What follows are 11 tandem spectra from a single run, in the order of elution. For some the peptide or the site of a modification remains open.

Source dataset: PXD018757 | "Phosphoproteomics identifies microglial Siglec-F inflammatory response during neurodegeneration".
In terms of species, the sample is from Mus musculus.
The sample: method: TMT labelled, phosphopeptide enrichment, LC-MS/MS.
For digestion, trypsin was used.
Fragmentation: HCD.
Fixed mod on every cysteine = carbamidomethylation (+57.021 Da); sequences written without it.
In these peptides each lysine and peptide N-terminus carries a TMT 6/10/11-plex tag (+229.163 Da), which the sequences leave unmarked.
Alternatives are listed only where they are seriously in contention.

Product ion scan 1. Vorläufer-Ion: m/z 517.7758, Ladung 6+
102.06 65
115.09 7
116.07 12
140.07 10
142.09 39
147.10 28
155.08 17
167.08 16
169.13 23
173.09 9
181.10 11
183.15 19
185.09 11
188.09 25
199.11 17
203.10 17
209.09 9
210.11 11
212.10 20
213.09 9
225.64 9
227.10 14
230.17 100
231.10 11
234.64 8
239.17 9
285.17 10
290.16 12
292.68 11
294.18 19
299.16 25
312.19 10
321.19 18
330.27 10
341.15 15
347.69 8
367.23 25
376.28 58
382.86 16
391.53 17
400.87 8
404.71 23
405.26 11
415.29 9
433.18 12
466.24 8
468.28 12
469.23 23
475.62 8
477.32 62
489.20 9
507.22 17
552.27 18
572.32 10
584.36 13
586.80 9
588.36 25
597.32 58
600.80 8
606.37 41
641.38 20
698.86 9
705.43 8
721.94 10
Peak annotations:
mz,ion
102.06,immonium E
225.64,b2-H2O++
230.17,intact tag
234.64,b2++
239.17,y2++
290.16,b3-H2O++
294.18,int PLT-H2O
299.16,b3++
312.19,int PLT
341.15,int EPN
347.69,b4++
367.23,b1
376.28,y1
404.71,b5++
468.28,b2
469.23,b6++
477.32,y2
584.36,int PEK
588.36,y3-H2O
597.32,b3
606.37,y3
641.38,int PEKG
705.43,y4
721.94,y9++
Best candidate: HTEPNETT[+79.9663]PLTEPEKGPVETK [moderate] or HTEPNET[+79.9663]TPLTEPEKGPVETK [very low] or HTEPNETTPLT[+79.9663]EPEKGPVETK [very low]
These differ only in where the modification sits.

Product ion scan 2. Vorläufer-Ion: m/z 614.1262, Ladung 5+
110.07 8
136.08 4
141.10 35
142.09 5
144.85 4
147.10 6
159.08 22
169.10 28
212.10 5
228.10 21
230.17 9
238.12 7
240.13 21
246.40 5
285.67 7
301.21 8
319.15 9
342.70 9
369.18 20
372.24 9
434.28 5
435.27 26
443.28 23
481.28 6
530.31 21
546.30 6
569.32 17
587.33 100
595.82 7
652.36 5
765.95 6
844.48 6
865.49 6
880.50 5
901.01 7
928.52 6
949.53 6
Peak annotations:
mz,ion
141.10,int PA-CO
159.08,int AS
169.10,int PA
230.17,intact tag
240.13,int APA
301.21,b1
369.18,int PAAE
372.24,b2
443.28,b3
530.31,b4
569.32,b5-H2O
587.33,b5
595.82,y10-H3PO4++
652.36,y11-H3PO4++
865.49,y15-H3PO4++
901.01,y16-H3PO4++
949.53,y17-H3PO4++
Best candidate: AAASGPASASAPAAEILLT[+79.9663]PAREERPPR [high]
Formula: C126[13C]4H218N38[15N]O44P
Calculated monoisotopic mass: 3065.5862 Da
Intensity explained: 68%
Order not fixed by the main ion series: P6-R28

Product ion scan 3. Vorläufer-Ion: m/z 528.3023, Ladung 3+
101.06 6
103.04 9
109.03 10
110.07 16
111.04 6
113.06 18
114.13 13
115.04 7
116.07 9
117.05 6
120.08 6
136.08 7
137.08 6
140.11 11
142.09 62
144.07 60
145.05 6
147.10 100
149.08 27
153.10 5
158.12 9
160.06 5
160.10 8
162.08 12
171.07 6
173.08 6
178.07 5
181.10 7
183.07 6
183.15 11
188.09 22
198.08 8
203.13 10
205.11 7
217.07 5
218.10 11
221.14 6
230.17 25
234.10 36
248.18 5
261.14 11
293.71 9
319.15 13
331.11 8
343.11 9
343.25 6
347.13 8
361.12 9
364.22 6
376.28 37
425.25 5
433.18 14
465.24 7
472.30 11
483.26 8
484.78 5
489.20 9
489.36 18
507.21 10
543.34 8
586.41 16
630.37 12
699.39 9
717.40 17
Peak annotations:
mz,ion
230.17,intact tag
293.71,y3++
343.25,b1
376.28,y1
472.30,b2
489.36,y2
543.34,b3
586.41,y3
630.37,b4
699.39,b5-H2O
717.40,b5
Best candidate: IEASSVT[+79.9663]PIK [very high]
Formula: C62[13C]8H122N13[15N]2O23P
Calculated monoisotopic mass: 1581.8785 Da
Intensity explained: 19%
Order not fixed by the main ion series: V6-T7

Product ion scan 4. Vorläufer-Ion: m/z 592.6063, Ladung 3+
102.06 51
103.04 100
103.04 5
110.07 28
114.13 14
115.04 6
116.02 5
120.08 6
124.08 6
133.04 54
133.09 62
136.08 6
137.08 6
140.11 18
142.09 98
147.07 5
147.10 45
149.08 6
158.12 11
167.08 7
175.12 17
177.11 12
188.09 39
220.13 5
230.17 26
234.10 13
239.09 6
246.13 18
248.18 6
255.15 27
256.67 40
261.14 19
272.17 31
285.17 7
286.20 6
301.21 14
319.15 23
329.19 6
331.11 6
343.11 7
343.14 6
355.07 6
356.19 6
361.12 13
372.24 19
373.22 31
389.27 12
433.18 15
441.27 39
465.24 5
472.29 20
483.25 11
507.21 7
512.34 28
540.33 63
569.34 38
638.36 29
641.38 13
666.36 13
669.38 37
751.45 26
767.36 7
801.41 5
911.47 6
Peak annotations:
mz,ion
102.06,immonium E
133.04,immonium C(cam)
175.12,y1
230.17,intact tag
255.15,y2-NH3
272.17,y2
285.17,y5++
301.21,b1
356.19,y3-NH3
372.24,b2
373.22,y3
441.27,b3-H3PO4
472.29,y4
540.33,b4-H3PO4
569.34,y5
638.36,y6-H3PO4
669.38,b5-H3PO4
751.45,y7-H3PO4
767.36,b5
911.47,y8-H3PO4
Best candidate: AAS[+79.9663]VECIS[+79.9663]PVTPR [very high]
Formula: C66[13C]4H121N18[15N]O28P2S
Calculated monoisotopic mass: 1774.7929 Da
Intensity explained: 41%
Order not fixed by the main ion series: S3-E5, C6-S8

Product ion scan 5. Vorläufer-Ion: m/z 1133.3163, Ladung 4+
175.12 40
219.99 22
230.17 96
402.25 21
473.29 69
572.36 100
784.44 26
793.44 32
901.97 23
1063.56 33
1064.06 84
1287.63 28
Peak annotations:
mz,ion
175.12,y1
230.17,intact tag
402.25,b2
473.29,b3
572.36,b4
784.44,b6
1063.56,y17++
1287.63,y11
Best candidate: ATAVPDS[+79.9663]LCKTPEDIST[+79.9663]PPEGTKPCLQTPVTSER [very low] or ATAVPDS[+79.9663]LCKT[+79.9663]PEDISTPPEGTKPCLQTPVTSER [very low] or ATAVPDSLCKT[+79.9663]PEDIST[+79.9663]PPEGTKPCLQTPVTSER [very low] or ATAVPDS[+79.9663]LCKTPEDIS[+79.9663]TPPEGTKPCLQTPVTSER [very low]
These differ only in where the modification sits.

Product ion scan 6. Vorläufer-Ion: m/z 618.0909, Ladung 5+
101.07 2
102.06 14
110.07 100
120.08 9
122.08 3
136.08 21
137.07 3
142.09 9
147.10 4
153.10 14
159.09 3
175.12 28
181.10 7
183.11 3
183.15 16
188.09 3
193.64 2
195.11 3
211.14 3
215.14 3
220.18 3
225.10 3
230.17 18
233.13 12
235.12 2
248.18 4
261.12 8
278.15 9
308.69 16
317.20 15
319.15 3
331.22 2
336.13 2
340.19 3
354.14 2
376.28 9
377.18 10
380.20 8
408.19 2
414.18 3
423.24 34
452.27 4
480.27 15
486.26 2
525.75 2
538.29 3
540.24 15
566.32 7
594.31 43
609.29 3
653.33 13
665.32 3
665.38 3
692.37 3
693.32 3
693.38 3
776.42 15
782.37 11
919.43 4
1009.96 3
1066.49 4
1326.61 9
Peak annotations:
mz,ion
102.06,immonium E
110.07,immonium H
120.08,immonium F
136.08,immonium Y
175.12,y1
183.15,int PI-CO
195.11,int PP
211.14,int PI
225.10,int SH
230.17,intact tag
233.13,int PY-CO
235.12,int HP
261.12,int PY
317.20,b1
336.13,int ESH-H2O
340.19,int PIE
354.14,int ESH
377.18,y3
380.20,int HEI
408.19,int PYF
414.18,int FHE
452.27,a2
480.27,b2
540.24,y4
566.32,a3
594.31,b3
653.33,y5
665.38,a4
693.32,int PIEESH
693.38,b4
776.42,b5-H3PO4
782.37,y6
919.43,y7
1009.96,y16++
1066.49,y8
1326.61,y10
Best candidate: SYNVT[+79.9663]PPPIEESHPYFHEIYSDR [high]
Formula: C135[13C]4H198N32[15N]O45P
Calculated monoisotopic mass: 3085.4062 Da
Intensity explained: 74%
Order not fixed by the main ion series: T5-P7, P8-H13, P14-Y15, S21-D22

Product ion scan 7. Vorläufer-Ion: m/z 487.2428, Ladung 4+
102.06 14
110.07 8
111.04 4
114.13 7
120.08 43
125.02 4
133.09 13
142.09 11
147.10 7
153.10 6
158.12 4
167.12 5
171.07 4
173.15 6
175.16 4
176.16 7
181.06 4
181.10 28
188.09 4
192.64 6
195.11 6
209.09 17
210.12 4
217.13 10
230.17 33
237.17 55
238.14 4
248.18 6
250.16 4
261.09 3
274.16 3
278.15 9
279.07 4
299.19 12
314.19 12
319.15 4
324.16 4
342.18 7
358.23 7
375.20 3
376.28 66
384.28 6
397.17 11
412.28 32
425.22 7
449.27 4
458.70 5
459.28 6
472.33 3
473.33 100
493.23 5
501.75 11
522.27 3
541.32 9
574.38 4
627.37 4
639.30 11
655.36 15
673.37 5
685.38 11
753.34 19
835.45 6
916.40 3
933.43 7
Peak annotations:
mz,ion
102.06,immonium E
120.08,immonium F
167.12,int PP-CO
195.11,int PP
230.17,intact tag
237.17,y2++
279.07,int PT[+79.9663]
342.18,int PPF
376.28,y1
397.17,b1
412.28,b2-H3PO4
449.27,y6-H2O++
473.33,y2
541.32,b3-H3PO4
574.38,y3
639.30,b3
655.36,b4-H3PO4
753.34,b4
933.43,b6-H3PO4
Best candidate: S[+79.9663]LENPT[+79.9663]PPFTPK [very high]
Formula: C77[13C]8H136N16[15N]2O29P2
Calculated monoisotopic mass: 1944.9405 Da
Intensity explained: 59%
Order not fixed by the main ion series: L2-E3, P5-F9

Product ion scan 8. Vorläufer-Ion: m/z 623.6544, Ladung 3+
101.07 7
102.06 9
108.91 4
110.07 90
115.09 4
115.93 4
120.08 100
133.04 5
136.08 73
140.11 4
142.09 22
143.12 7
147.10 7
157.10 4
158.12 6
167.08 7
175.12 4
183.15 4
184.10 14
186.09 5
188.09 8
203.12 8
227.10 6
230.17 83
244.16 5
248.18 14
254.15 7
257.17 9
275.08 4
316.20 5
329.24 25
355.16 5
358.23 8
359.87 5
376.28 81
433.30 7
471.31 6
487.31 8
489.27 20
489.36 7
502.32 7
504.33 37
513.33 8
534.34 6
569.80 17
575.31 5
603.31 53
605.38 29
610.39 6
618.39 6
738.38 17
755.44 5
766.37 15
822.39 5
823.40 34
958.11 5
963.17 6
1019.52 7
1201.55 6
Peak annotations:
mz,ion
101.07,immonium Q
120.08,immonium F
133.04,immonium C(cam)
136.08,immonium Y
230.17,intact tag
244.16,y2-NH3++
275.08,int CN
329.24,b1
376.28,y1
487.31,y2-NH3
489.27,b2
504.33,y2
575.31,a3
603.31,b3
605.38,y3
738.38,a4
766.37,b4
823.40,b5
1019.52,b7-H3PO4
Best candidate: VCNYGLT[+79.9663]FTQK [very high]
Formula: C75[13C]8H132N17[15N]2O25PS
Calculated monoisotopic mass: 1867.9309 Da
Intensity explained: 62%
Order not fixed by the main ion series: L6-F8

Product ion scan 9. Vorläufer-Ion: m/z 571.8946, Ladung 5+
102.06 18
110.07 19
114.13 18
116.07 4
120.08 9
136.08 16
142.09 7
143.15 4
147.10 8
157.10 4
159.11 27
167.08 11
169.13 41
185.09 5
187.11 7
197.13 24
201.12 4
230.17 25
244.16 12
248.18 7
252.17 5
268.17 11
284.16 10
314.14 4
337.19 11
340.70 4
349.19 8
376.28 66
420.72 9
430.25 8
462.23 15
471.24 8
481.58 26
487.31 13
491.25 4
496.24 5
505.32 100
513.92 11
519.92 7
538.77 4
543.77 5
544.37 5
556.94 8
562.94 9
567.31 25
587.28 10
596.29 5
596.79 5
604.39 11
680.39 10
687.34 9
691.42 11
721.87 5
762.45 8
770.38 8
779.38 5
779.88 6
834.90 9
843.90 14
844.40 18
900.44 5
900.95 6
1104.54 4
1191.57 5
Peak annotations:
mz,ion
102.06,immonium E
110.07,immonium H
136.08,immonium Y
157.10,int PS-CO
159.11,int SV-CO
167.08,int PS-H2O
169.13,int PV-CO
185.09,int PS
187.11,int SV
197.13,int PV
201.12,int SL
230.17,intact tag
244.16,y2-H2O++
268.17,int PVA
284.16,b3++
314.14,int PSE
340.70,b4++
376.28,y1
420.72,b5++
430.25,b2
462.23,b6-H2O++
471.24,b6++
487.31,y2-H2O
505.32,y2
543.77,b7-H2O++
567.31,b3
587.28,b8-H2O++
596.29,b8++
596.79,b8++ M+1
604.39,y3
680.39,b4
687.34,b10-H3PO4++
691.42,y4
762.45,y5
779.38,b12-H3PO4++
779.88,b12-H3PO4++ M+1
843.90,b13-H3PO4++
844.40,b13-H3PO4++ M+1
900.44,b14-H3PO4++
900.95,b14-H3PO4++ M+1
1104.54,b7
1191.57,b8
Best candidate: AEHICTYSLS[+79.9663]PSELPVASVEK [high]
Formula: C117[13C]8H202N27[15N]2O42PS
Calculated monoisotopic mass: 2854.4230 Da
Intensity explained: 77%
Order not fixed by the main ion series: A1-E2, L9-V16

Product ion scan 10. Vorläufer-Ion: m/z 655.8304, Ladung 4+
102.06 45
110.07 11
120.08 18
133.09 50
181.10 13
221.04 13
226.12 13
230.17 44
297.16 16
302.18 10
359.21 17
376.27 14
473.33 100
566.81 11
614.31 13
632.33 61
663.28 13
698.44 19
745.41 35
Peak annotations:
mz,ion
102.06,immonium E
226.12,int PQ
230.17,intact tag
297.16,int PAQ
359.21,b1
376.27,y1
473.33,y2
614.31,b3-H2O
632.33,b3
698.44,y4
745.41,b4
Best candidate: EWSLESS[+79.9663]PAQNWTPPQPK [low] or EWSLES[+79.9663]SPAQNWTPPQPK [very low] or EWSLESSPAQNWT[+79.9663]PPQPK [very low]
These differ only in where the modification sits.

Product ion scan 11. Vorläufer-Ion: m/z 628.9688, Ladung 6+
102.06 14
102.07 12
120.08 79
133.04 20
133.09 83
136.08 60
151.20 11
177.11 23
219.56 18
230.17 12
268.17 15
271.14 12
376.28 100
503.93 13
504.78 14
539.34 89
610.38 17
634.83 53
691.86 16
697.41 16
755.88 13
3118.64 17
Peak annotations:
mz,ion
102.06,immonium E
120.08,immonium F
133.04,immonium C(cam)
136.08,immonium Y
230.17,intact tag
376.28,y1
539.34,y2
610.38,y3
634.83,b9++
691.86,b10++
697.41,y4
Best candidate: RPEFFTFGGNTAALT[+79.9663]PLS[+79.9663]PSTSENCSAYK [very low] or RPEFFTFGGNTAALTPLS[+79.9663]PSTS[+79.9663]ENCSAYK [very low] or RPEFFTFGGNTAALTPLS[+79.9663]PS[+79.9663]TSENCSAYK [very low]
These differ only in where the modification sits.